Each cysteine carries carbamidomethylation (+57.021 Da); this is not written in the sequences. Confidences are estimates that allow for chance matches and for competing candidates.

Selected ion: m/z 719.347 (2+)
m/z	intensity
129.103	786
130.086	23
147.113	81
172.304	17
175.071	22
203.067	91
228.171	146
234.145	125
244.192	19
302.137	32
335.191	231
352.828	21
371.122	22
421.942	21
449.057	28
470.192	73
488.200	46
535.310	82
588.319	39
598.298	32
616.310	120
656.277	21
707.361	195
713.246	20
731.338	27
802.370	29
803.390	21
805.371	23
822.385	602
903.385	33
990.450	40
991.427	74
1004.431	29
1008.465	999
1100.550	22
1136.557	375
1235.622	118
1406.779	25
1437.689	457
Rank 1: SDVKWN(+0.98)GDTVTSK
Confidence: 99%
Formula: C61H96N16O24; Intensity explained: 92%; Cleavages seen: 10 of 12; Order taken from the database: S1-D2, G7-D8
Interpreted peaks: 147.113 [y1], 234.145 [y2], 335.191 [y3], 535.310 [y5], 707.361 [y7], 822.385 [y8], 1008.465 [y9], 1136.557 [y10], 1235.622 [y11], 203.067 [b2], 302.137 [b3], 616.310 [b5], 731.338 [b6], 903.385 [b8], 1004.431 [b9], 129.103 [y1-H2O], 130.086 [y1-NH3], 990.450 [y9-H2O], 991.427 [y9-NH3], 598.298 [b5-H2O], 175.071 [a2], 588.319 [a5], 1437.689 [p], 228.171 [int(VK)]

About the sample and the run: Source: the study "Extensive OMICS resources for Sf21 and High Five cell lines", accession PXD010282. Species in the dataset: Spodoptera frugiperda and Trichoplusia ni. The sample: strain: High Five; material: cells; extract: tryptic peptides, high pH reversed-phase prefractionated; method: MaxQuant Andromeda peak list, HCD FTMS. Digest: trypsin. The peak lists were processed by MaxQuant, which moves fragments of known charge to their 1+ m/z.